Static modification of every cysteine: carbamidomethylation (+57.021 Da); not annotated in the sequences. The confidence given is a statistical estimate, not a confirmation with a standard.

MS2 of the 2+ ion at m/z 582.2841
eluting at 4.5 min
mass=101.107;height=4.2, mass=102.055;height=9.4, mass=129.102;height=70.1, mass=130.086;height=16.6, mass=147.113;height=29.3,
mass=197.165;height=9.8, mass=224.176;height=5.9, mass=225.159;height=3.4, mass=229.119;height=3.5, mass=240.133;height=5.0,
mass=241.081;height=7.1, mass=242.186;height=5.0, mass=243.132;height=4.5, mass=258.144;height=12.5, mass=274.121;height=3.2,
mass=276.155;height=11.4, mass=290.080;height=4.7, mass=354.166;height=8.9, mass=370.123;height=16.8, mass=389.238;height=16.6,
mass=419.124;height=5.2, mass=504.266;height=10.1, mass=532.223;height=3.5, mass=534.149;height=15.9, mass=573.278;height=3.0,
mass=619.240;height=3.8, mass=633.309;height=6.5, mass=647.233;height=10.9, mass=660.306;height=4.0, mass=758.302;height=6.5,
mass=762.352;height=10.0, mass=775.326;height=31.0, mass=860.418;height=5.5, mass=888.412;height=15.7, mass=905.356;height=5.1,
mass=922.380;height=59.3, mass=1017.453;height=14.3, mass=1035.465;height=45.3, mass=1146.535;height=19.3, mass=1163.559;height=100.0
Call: KLCEEDLEK
Assignment confidence: 99%
Not ruled out: -
Elemental formula: C48H82N12O19S
Calculated mass: 1162.5540 Da
Precursor mass error: -0.3 ppm
Backbone bonds with an ion: 8 of 8
Neutral mass: 1162.554 Da
Ion assignments: y_1 +K at 147.11, y_2 +E at 276.16, y_3 +L at 389.24, y_4 +D at 504.27, y_5 +E at 633.31, y_6 +E at 762.35, y_7 +C at 922.38, y_8 +L at 1035.47, b_2 +KL at 242.19, b_5 +CEE at 660.31, b_6 +D at 775.33, b_7 +L at 888.41, b_8 +E at 1017.45, y_1-18 at 129.10, y_1-17 at 130.09, y_2-18 at 258.14, y_7-17 at 905.36, b_2-18 at 224.18, b_2-17 at 225.16, b_6-17 at 758.30, a_1 at 101.11, a_7 at 860.42, precursor-18^2 at 573.28, precursor at 1163.56, int. DL at 229.12, int. LE at 243.13, int. LC at 274.12, int. CE at 290.08, int. CEE at 419.12, int. CEED at 534.15, E immonium at 102.06

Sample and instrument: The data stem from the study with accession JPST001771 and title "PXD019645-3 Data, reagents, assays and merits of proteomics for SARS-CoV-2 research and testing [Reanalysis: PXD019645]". Sample details: material: cells. The sample was digested using trypsin. The experiment used Orbitrap Fusion Lumos as its mass spectrometer.